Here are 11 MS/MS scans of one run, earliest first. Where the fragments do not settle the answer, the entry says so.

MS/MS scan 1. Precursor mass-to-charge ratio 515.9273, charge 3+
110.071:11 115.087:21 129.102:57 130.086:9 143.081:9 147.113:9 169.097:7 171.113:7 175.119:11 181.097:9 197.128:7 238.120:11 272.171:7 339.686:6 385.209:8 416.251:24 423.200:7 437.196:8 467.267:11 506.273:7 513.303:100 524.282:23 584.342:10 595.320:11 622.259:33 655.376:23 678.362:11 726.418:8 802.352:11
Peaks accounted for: 147.11 -> y1 | 416.25 -> y4 | 513.30 -> y5 | 584.34 -> y6 | 655.38 -> y7 | 726.42 -> y8 | 622.26 -> b6 | 129.10 -> y1-H2O | 130.09 -> y1-NH3 | 143.08 -> b3-H3PO4²⁺ | 524.28 -> b6-H3PO4 | 802.35 -> b8-H2O | 437.20 -> b9-H2O²⁺ | 169.10 -> internal AP
ID: KSS[+79.9663]APAPTAAAPPATK - 0.70 or KS[+79.9663]SAPAPTAAAPPATK - 0.30
The doubt is over which residue is modified.
Protein match: Coiled-coil and C2 domain-containing protein 1-like (ccct-1, Q9U2M8)
Measured neutral mass: 1544.760 Da

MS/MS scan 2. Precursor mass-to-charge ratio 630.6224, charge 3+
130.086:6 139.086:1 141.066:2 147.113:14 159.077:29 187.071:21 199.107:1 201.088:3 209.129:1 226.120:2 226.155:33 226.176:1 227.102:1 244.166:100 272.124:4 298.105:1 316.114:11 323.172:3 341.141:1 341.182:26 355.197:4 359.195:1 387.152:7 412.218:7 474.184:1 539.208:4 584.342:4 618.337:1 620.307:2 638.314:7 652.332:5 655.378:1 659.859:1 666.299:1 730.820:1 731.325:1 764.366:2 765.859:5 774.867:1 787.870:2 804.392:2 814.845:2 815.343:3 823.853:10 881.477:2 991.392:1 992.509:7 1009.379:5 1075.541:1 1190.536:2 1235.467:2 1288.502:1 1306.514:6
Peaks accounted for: 147.11 -> y1 | 244.17 -> y2 | 359.20 -> y3 | 584.34 -> y5 | 655.38 -> y6 | 881.48 -> y8 | 618.34 -> y11²⁺ | 787.87 -> y14²⁺ | 187.07 -> b2 | 316.11 -> b3 | 387.15 -> b4 | 474.18 -> b5 | 1009.38 -> b9 | 1306.51 -> b12 | 823.85 -> b15²⁺ | 130.09 -> y1-NH3 | 226.16 -> y2-H2O | 341.18 -> y3-H2O | 992.51 -> y9-H2O | 659.86 -> y12-H3PO4²⁺ | 298.11 -> b3-H2O | 1288.50 -> b12-H2O | 774.87 -> b15-H3PO4²⁺ | 814.85 -> b15-H2O²⁺ | 815.34 -> b15-NH3²⁺ | 159.08 -> a2 | 199.11 -> internal EP-CO | 201.09 -> internal AE | 227.10 -> internal EP | 272.12 -> internal AEA | 355.20 -> internal PKE | 412.22 -> internal APKD | 638.31 -> internal PEAPKD | 652.33 -> internal PKEPEA
ID: DAEAST[+79.9663]PKEPEAPKDPK - 0.99
Elemental formula: C77H125N20O33P
Bond coverage: 11 of 16
Protein match: Calponin homology domain-containing protein (chdp-1, P91027)
Measured neutral mass: 1888.845 Da

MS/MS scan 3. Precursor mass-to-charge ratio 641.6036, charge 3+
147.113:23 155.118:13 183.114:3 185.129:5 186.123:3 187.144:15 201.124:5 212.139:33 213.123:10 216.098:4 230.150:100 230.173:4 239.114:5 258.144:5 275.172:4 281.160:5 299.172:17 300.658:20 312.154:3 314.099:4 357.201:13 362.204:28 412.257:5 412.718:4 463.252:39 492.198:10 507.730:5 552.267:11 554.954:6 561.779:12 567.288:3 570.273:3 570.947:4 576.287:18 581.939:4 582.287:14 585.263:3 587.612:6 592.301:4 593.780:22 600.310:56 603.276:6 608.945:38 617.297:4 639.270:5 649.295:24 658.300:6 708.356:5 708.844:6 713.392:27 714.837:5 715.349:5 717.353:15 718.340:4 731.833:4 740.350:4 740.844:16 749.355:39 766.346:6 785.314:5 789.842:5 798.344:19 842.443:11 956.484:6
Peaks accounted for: 147.11 -> y1 | 275.17 -> y2 | 362.20 -> y3 | 463.25 -> y4 | 600.31 -> y5 | 300.66 -> y5²⁺ | 713.39 -> y6 | 357.20 -> y6²⁺ | 842.44 -> y7 | 956.48 -> y8 | 552.27 -> y9²⁺ | 230.15 -> b2 | 639.27 -> b5 | 258.14 -> y2-NH3 | 412.72 -> y7-H2O²⁺ | 593.78 -> y10-H3PO4²⁺ | 658.30 -> y11-H3PO4²⁺ | 714.84 -> y12-H3PO4²⁺ | 798.34 -> y13-H3PO4²⁺ | 212.14 -> b2-H2O | 213.12 -> b2-NH3 | 299.17 -> b3-H3PO4 | 412.26 -> b4-H3PO4 | 492.20 -> b8-H3PO4²⁺ | 608.95 -> precursor-H3PO4³⁺ | 216.10 -> internal SQ | 239.11 -> internal HT
ID: TKS[+79.9663]IET[+79.9663]M[+15.9949]NEIHTSQK - 0.98
Elemental formula: C72H125N21O34P2S
Bond coverage: 11 of 14
Protein match: AIP3 domain-containing protein (C14F11.4, B3WFT8)
Measured neutral mass: 1921.789 Da

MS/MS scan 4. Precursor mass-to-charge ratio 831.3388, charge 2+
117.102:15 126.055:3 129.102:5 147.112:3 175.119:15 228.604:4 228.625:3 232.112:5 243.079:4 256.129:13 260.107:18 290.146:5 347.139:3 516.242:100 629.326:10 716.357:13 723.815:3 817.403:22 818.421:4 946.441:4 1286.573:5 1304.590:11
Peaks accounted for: 175.12 -> y1 | 290.15 -> y2 | 516.24 -> y4 | 629.33 -> y5 | 716.36 -> y6 | 817.40 -> y7 | 946.44 -> y8 | 260.11 -> b2 | 347.14 -> b3 | 1304.59 -> y12-H3PO4 | 232.11 -> a2
ID: VC[+57.0215]STS[+79.9663]TETSIPEDR - 0.55 or VC[+57.0215]ST[+79.9663]STETSIPEDR - 0.35 or VC[+57.0215]STST[+79.9663]ETSIPEDR - 0.10
The doubt is over which residue is modified.
Measured neutral mass: 1660.663 Da

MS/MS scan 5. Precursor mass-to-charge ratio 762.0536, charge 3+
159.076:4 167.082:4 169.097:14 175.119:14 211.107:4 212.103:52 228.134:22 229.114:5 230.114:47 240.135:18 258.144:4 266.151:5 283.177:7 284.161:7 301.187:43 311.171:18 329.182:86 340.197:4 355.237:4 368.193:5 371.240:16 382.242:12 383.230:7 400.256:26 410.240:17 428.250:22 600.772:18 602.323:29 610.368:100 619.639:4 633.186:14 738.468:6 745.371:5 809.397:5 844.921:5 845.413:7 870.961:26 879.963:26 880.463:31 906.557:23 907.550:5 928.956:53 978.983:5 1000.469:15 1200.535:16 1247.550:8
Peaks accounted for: 175.12 -> y1 | 371.24 -> y3 | 610.37 -> y6 | 738.47 -> y7 | 906.56 -> y9 | 745.37 -> y15²⁺ | 809.40 -> y17²⁺ | 844.92 -> y18²⁺ | 928.96 -> y20²⁺ | 159.08 -> b2 | 230.11 -> b3 | 329.18 -> b4 | 428.25 -> b5 | 879.96 -> y20-H3PO4²⁺ | 212.10 -> b3-H2O | 311.17 -> b4-H2O | 410.24 -> b5-H2O | 301.19 -> a4 | 400.26 -> a5 | 169.10 -> internal PA | 240.14 -> internal PAA | 368.19 -> internal PAAGA | 880.46 -> y20-H3PO4²⁺ iso1
ID: GTAVVPAAGASQGGSS[+79.9663]PAKPAAPVR - 0.75 or GTAVVPAAGASQGGS[+79.9663]SPAKPAAPVR - 0.15 or GTAVVPAAGAS[+79.9663]QGGSSPAKPAAPVR - 0.10
The doubt is over which residue is modified.
Protein match: C-CAP/cofactor C-like domain-containing protein (cas-1, Q95YA9)
Measured neutral mass: 2283.139 Da

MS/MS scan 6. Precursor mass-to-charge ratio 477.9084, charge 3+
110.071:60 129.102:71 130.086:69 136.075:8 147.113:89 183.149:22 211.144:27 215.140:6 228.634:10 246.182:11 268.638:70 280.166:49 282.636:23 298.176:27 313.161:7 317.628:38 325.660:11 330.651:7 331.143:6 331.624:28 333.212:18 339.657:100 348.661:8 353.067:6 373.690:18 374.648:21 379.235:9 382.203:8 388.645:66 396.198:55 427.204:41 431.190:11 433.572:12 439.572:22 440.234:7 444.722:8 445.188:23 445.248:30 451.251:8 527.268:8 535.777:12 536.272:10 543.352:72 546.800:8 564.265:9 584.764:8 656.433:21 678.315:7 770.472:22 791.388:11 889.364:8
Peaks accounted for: 147.11 -> y1 | 246.18 -> y2 | 333.21 -> y3 | 543.35 -> y5 | 656.43 -> y6 | 770.47 -> y7 | 331.62 -> b5²⁺ | 388.65 -> b6²⁺ | 889.36 -> b7 | 445.19 -> b7²⁺ | 129.10 -> y1-H2O | 130.09 -> y1-NH3 | 215.14 -> y4-NH3²⁺ | 313.16 -> b3-H3PO4 | 427.20 -> b4-H3PO4 | 564.27 -> b5-H3PO4 | 282.64 -> b5-H3PO4²⁺ | 678.32 -> b6-H3PO4 | 339.66 -> b6-H3PO4²⁺ | 791.39 -> b7-H3PO4 | 396.20 -> b7-H3PO4²⁺ | 444.72 -> b8-H3PO4²⁺ | 584.76 -> b10-H2O²⁺ | 445.25 -> precursor-H3PO4³⁺ | 183.15 -> internal LP-CO | 211.14 -> internal LP | 280.17 -> internal PLS-H2O | 298.18 -> internal PLS | 110.07 -> imm(H)
ID: RS[+79.9663]SNHNLPLSVK - 0.50 or RSS[+79.9663]NHNLPLSVK - 0.50
The doubt is over which residue is modified.
Protein match: E3 ubiquitin-protein ligase ubr-1 (ubr-1, P91133)
Measured neutral mass: 1430.703 Da

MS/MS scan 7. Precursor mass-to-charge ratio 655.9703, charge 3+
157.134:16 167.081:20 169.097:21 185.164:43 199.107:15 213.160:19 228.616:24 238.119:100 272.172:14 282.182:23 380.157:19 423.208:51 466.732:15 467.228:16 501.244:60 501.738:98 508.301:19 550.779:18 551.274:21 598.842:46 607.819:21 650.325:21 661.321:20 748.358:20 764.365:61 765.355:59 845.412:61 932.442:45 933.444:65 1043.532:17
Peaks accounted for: 272.17 -> y2 | 661.32 -> y6 | 748.36 -> y7 | 845.41 -> y8 | 423.21 -> y8²⁺
ID: STQQS[+79.9663]PTLPTPSSSTNPR - 0.45 or STQQSPT[+79.9663]LPTPSSSTNPR - 0.15 or S[+79.9663]TQQSPTLPTPSSSTNPR - 0.10 or STQQSPTLPT[+79.9663]PSSSTNPR - 0.05
The doubt is over which residue is modified.
Protein match: Protein lin-7 homolog (lin-7, A5PEX5)
Measured neutral mass: 1964.889 Da

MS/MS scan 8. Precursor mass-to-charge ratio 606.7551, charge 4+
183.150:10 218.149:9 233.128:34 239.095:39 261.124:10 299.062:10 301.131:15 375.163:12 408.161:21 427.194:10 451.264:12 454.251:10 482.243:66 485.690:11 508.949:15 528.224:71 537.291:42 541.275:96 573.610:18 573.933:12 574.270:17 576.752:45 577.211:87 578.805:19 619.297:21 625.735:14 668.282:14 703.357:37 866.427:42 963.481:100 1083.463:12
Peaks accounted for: 218.15 -> y2 | 703.36 -> y6 | 866.43 -> y7 | 963.48 -> y8 | 482.24 -> y8²⁺ | 578.81 -> y10-NH3²⁺ | 577.21 -> b10-H3PO4²⁺ | 625.74 -> b11-H3PO4²⁺ | 233.13 -> internal PY-CO | 261.12 -> internal PY
ID: GRAHS[+79.9663]HDQDS[+79.9663]PLPYNEEIAK - 0.90
Elemental formula: C96H148N30O40P2
Bond coverage: 4 of 19
Protein match: WD_REPEATS_REGION domain-containing protein (dyci-1, O45087)
Measured neutral mass: 2422.991 Da

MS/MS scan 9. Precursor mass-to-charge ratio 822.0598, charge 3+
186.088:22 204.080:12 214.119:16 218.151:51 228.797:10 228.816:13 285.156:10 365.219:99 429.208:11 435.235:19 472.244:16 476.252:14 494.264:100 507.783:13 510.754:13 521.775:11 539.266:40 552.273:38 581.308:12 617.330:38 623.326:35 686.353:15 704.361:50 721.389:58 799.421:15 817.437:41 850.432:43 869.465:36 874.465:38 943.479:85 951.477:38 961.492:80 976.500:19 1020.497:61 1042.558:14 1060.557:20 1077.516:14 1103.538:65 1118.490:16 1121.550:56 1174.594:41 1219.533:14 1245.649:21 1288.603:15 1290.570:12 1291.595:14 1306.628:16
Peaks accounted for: 218.15 -> y2 | 365.22 -> y3 | 494.26 -> y4 | 721.39 -> y6 | 850.43 -> y7 | 1118.49 -> y9 | 1219.53 -> y10 | 1290.57 -> y11 | 617.33 -> b6 | 704.36 -> b7 | 817.44 -> b8 | 874.47 -> b9 | 961.49 -> b10 | 1060.56 -> b11 | 1174.59 -> b12 | 1245.65 -> b13 | 623.33 -> b13²⁺ | 476.25 -> y4-H2O | 1020.50 -> y9-H3PO4 | 510.75 -> y9-H3PO4²⁺ | 1121.55 -> y10-H3PO4 | 1306.63 -> y12-H3PO4 | 214.12 -> b4-H2O²⁺ | 686.35 -> b7-H2O | 799.42 -> b8-H2O | 943.48 -> b10-H2O | 472.24 -> b10-H2O²⁺ | 1042.56 -> b11-H2O | 521.78 -> b11-H2O²⁺ | 186.09 -> internal NA | 285.16 -> internal VNA
ID: KTQSTASLGSVNATST[+79.9663]ENIEFAK - 0.50 or KTQSTASLGSVNATS[+79.9663]TENIEFAK - 0.50
The doubt is over which residue is modified.
Protein match: Intracellular phospholipase A1 (ipla-1, G5EEM9)
Measured neutral mass: 2463.158 Da

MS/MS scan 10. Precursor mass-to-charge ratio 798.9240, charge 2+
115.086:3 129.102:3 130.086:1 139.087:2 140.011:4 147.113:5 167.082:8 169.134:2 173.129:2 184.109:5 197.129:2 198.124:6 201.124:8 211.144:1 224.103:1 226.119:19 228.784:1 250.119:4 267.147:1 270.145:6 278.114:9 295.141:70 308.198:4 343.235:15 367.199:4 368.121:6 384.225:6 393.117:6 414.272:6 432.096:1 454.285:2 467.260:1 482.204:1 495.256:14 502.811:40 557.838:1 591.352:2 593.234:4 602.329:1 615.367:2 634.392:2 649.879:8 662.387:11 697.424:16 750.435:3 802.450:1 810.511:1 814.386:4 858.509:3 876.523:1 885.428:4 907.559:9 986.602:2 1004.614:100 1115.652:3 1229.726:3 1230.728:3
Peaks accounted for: 147.11 -> y1 | 343.24 -> y3 | 414.27 -> y4 | 697.42 -> y7 | 810.51 -> y8 | 907.56 -> y9 | 454.29 -> y9²⁺ | 1004.61 -> y10 | 502.81 -> y10²⁺ | 1229.73 -> y12 | 615.37 -> y12²⁺ | 201.12 -> b2 | 368.12 -> b3 | 593.23 -> b5 | 129.10 -> y1-H2O | 130.09 -> y1-NH3 | 986.60 -> y10-H2O | 1115.65 -> y11-NH3 | 557.84 -> y11-H2O²⁺ | 649.88 -> y13-H3PO4²⁺ | 270.15 -> b3-H3PO4 | 367.20 -> b4-H3PO4 | 495.26 -> b5-H3PO4 | 802.45 -> b8-H3PO4 | 173.13 -> a2 | 169.13 -> internal PV-CO | 197.13 -> internal PV | 198.12 -> internal PQ-CO | 211.14 -> internal PL | 226.12 -> internal PQ | 308.20 -> internal PPL | 393.12 -> internal S[+79.9663]PQ | 591.35 -> internal PPLPSV | 1230.73 -> y12 iso1
ID: SLS[+79.9663]PQPPLPSVAPVK - 0.99
Elemental formula: C70H118N17O23P
Bond coverage: 9 of 14
Measured neutral mass: 1595.833 Da

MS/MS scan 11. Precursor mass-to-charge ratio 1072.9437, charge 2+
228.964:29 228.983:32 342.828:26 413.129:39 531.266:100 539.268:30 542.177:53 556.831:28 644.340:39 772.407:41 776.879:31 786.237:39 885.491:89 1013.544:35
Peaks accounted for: 531.27 -> y4 | 644.34 -> y5 | 772.41 -> y6 | 885.49 -> y7 | 1013.54 -> y8 | 413.13 -> b4-H3PO4 | 542.18 -> b5-H3PO4 | 786.24 -> b7-H3PO4
ID: [+42.0106]-AS[+79.9663]DDEEDFTQLQINQNR - 0.99
Elemental formula: C84H130N25O39P
Bond coverage: 5 of 16
Protein match: RNA helicase (CELE_Y94H6A.5, Q688Z3)
Measured neutral mass: 2143.873 Da

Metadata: Biological source: Caenorhabditis elegans. The study asks how C. elegans encodes a learned salt concentration, and seeks neuronal targets of the kinase PKC-1. Neuron-specific proteins were biotinylated by pan-neuronal TurboID and enriched with streptavidin. Total and phosphopeptide profiles were then compared between pkc-1 loss-of-function mutants and worms expressing gain-of-function pkc-1 pan-neuronally, in triplicate. Young adult worms sonicated in PTS buffer; biotinylated proteins enriched on streptavidin agarose; reduced, alkylated, trypsin digested, detergent removed, C18 desalted. Experimental condition: material: whole animals, neuronal proteins labelled by TurboID; genotype: pan-neuronal pkc-1(A160E) gain of function; pan-neuronal TurboID; time: young adult; extract: streptavidin-enriched proteins, phosphopeptides. Proteolytic enzyme: trypsin. Acquired on Q Exactive HF with HCD.